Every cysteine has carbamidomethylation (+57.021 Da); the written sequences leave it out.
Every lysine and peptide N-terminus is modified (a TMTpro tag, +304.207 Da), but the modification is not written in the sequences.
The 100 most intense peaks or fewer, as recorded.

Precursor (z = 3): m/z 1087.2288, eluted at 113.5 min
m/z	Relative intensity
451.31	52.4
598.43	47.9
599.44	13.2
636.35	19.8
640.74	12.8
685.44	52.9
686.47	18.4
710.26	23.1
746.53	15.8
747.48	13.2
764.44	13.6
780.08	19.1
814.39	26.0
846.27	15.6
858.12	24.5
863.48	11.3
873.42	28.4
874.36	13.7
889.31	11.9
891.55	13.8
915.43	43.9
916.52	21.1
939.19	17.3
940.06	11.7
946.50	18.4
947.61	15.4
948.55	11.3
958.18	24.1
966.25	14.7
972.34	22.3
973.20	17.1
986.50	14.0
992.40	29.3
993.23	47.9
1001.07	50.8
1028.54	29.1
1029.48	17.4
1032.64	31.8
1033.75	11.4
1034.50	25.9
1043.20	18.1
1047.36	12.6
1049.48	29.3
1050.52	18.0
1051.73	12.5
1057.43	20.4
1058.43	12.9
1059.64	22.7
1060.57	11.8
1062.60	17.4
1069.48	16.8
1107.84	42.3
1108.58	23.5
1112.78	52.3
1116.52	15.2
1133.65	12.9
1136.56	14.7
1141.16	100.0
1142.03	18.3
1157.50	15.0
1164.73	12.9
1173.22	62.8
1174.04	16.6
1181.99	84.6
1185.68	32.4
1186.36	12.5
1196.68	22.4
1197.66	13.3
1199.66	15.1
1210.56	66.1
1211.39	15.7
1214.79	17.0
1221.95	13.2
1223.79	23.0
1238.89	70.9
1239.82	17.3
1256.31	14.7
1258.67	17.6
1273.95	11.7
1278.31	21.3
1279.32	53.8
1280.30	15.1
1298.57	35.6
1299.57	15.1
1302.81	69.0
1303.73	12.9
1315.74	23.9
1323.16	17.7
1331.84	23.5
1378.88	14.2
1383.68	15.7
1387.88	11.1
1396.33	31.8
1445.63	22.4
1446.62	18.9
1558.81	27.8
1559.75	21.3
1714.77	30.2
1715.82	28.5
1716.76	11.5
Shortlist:
1) SINDYNTWFLGVDTATEITESFK (0.99)
Modified residues: only the fixed ones; Formula: C136[13C]14H225N29[15N]4O47; Bonds covered: 14 of 22; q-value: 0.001; Source protein: Intermembrane lipid transfer protein VPS13C (VPS13C, Q709C8); Protein positions: 2243-2265; Protein's organism: Homo sapiens; Stretches of unproven order: S1-Y5, N6-W8, G11-V12, D13-T14
Assigned peaks:
451.31  y1
598.43  y2
685.44  y3
814.39  y4
915.43  y5
1028.54  y6
1157.50  y7
1258.67  y8
1181.99  y18++
1298.57  b8
1445.63  b9
1558.81  b10
1714.77  b12
858.12  b12++
966.25  b14++
1173.22  b18++
1223.79  b19++
1331.84  b21++
1107.84  b17-H2O++
1279.32  b20-H2O++
1396.33  b22-H2O++
599.44  y2 isotope
686.47  y3 isotope
916.52  y5 isotope
1029.48  y6 isotope
1299.57  b8 isotope
1446.62  b9 isotope
1559.75  b10 isotope
1715.82  b12 isotope

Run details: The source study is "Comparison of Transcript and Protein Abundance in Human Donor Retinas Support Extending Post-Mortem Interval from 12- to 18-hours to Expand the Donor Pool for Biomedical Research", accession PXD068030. Biological source: Homo sapiens. Recorded for this sample: material: retina (macular punch inferior to fovea); mixed in multiplex: post-mortem interval 12 h and 18 h, 7 donors; fraction: high pH fraction 30% acetonitrile. Cleaved with trypsin. Fragment spectra were generated by CID and measured on Orbitrap Eclipse. Fragment masses are of low resolution, good to about 0.5 m/z.